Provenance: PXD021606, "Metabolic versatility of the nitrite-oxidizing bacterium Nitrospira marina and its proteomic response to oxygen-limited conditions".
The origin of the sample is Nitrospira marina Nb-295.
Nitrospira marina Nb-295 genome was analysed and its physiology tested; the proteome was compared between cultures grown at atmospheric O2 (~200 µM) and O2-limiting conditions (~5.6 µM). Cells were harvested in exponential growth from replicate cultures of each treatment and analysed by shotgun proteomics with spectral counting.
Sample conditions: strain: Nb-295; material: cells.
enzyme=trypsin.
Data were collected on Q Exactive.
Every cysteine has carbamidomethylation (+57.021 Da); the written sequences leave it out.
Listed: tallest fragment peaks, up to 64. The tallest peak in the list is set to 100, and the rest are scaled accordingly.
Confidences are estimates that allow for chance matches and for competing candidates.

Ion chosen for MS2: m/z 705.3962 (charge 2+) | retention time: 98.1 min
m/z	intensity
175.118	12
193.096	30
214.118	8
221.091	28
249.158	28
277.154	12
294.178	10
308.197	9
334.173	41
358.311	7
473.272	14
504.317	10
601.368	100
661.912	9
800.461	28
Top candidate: GYIYIAQPPLFK - 0.99
Formula: C71H104N14O16
Monoisotopic mass: 1408.7755 Da
Precursor error: +1.7 ppm
Share of listed intensity explained: 77%
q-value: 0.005
Observed mass: 1408.778 Da
Residues whose order the peaks leave open: G1-Y2, Y4-I5, A6-Q7, P9-L10, F11-K12
Explained peaks: 193.096: a_2+, 221.091: b_2+, 277.154: y_2-NH3+, 294.178: y_2+, 308.197: int. PPL, 334.173: b_3+, 504.317: y_4+, 601.368: y_5+, 800.461: y_7+